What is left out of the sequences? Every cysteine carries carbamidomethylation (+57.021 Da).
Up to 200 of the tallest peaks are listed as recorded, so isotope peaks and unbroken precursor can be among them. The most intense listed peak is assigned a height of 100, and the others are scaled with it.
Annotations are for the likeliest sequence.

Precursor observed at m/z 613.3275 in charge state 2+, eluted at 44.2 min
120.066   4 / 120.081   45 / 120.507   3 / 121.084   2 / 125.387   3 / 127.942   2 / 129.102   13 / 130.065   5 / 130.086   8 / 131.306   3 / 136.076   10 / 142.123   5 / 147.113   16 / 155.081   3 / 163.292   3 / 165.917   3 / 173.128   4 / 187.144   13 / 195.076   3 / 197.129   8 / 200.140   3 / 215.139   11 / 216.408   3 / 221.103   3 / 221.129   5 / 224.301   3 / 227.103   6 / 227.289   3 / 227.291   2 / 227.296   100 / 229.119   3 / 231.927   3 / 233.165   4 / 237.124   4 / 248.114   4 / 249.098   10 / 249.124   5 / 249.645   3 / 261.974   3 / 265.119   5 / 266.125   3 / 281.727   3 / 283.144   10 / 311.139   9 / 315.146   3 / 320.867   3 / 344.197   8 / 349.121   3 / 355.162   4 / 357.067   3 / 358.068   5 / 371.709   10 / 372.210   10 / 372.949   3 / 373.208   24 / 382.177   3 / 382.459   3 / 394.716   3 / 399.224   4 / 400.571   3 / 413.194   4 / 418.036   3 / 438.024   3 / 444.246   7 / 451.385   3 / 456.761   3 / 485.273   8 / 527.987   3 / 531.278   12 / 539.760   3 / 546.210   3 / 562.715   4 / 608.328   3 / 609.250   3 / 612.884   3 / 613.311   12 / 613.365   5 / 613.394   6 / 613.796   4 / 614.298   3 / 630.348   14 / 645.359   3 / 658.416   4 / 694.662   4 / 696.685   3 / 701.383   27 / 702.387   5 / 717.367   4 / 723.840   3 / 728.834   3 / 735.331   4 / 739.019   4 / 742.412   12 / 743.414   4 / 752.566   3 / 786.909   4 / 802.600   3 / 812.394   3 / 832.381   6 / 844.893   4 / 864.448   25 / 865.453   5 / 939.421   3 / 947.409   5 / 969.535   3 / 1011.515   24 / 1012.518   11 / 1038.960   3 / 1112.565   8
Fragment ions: 147.11 [y_1] | 373.21 [y_3] | 444.25 [y_4] | 531.28 [y_5] | 630.35 [y_6] | 701.38 [y_7] | 864.45 [y_8] | 1011.52 [y_9] | 1112.57 [y_10] | 215.14 [b_2] | 129.10 [y_1-H2O] | 130.09 [y_1-NH3] | 197.13 [b_2-H2O] | 344.20 [b_3-H2O] | 187.14 [a_2] | 382.18 [internal FYA] | 120.08 [immonium F] | 136.08 [immonium Y] | 121.08 [immonium F 13C] | 702.39 [y_7 13C] | 865.45 [y_8 13C] | 1012.52 [y_9 13C]
ID: LTFYAVSAPEK - 99%
Molecular formula: C58H88N12O17; Backbone bonds with an ion: 9 of 10; Protein match: Protein EFR3 homolog A (EFR3A, Q14156); Protein positions: 40-50; Protein's organism: Homo sapiens; Measured neutral mass: 1224.640 Da; Order not shown by the fragments: P9-E10

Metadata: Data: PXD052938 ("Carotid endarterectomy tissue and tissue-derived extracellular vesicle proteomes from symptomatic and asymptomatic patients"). The origin of the sample is Homo sapiens. Digestion of the proteins employed trypsin. Instrument: Orbitrap Exploris 480; fragmentation: HCD.